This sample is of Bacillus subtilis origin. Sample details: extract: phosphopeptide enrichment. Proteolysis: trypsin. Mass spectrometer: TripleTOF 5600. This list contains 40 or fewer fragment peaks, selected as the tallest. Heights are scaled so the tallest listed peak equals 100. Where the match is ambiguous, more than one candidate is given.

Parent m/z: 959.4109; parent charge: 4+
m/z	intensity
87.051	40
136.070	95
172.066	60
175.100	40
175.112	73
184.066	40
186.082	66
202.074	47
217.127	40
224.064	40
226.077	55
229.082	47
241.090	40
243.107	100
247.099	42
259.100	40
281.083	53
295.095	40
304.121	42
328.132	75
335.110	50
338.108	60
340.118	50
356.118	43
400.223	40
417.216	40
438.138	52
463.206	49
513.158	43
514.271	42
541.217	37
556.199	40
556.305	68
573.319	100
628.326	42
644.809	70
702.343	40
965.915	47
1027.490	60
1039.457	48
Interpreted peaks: 573.319 (y_4); 644.809 (y_11++); 965.915 (y_18++); 1039.457 (y_19++); 556.305 (y_4-NH3); 356.118 (b_5-NH3)
Likeliest peptide: NGGGSGSGGYNEGNSGGGQYFGGGQNDNPFGGNQN(deam)NQRR [very low]; alternatively NGGGSGSGGYNEGNSGGGQYFGGGQNDNPFGGN(deam)QNNQRR [very low]; alternatively NGGGSGSGGYNEGNSGGGQYFGGGQNDNPFGGNQNN(deam)QRR [very low]